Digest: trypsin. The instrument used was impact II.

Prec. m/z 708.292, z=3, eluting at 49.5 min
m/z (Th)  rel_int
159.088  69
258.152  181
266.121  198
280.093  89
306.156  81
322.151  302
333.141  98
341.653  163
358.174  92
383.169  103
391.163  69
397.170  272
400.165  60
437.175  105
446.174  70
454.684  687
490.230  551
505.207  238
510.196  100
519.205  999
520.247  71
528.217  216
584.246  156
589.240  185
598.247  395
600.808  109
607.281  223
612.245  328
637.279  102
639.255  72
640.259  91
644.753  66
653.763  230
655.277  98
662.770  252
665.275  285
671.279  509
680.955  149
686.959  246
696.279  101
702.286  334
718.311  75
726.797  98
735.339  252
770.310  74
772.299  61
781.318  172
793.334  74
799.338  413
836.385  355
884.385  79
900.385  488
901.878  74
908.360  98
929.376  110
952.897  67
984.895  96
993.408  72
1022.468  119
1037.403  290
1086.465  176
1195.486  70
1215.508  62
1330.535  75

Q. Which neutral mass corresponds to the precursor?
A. 2121.854 Da, calculated as (m/z − 1.00728) × 3.

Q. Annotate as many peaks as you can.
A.
m/z 322.151: y2+
m/z 437.175: y3+
m/z 584.246: y4+
m/z 671.279: y5+
m/z 799.338: y6+
m/z 900.385: y7+
m/z 1086.465: y8+
m/z 1215.508: y9+
m/z 1330.535: y10+
m/z 929.376: y14++
m/z 993.408: y15++
m/z 266.121: b2+
m/z 528.217: b4+
m/z 665.275: b5+
m/z 333.141: b5++
m/z 793.334: b6+
m/z 397.170: b6++
m/z 908.360: b7+
m/z 454.684: b7++
m/z 1037.403: b8+
m/z 519.205: b8++
m/z 612.245: b9++
m/z 662.770: b10++
m/z 726.797: b11++
m/z 770.310: b12++
m/z 520.247: y4-CH4SO+
m/z 607.281: y5-CH4SO+
m/z 735.339: y6-CH4SO+
m/z 391.163: y6-H2O++
m/z 836.385: y7-CH4SO+
m/z 1022.468: y8-CH4SO+
m/z 984.895: y15-NH3++
m/z 446.174: b7-NH3++
m/z 510.196: b8-H2O++
m/z 653.763: b10-H2O++
m/z 637.279: a5+
m/z 686.959: precursor-CH4SO+++
m/z 702.286: precursor-H2O+++

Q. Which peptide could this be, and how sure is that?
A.
1. HQFDHQDEWTQSFDM[Oxidation]R [confident]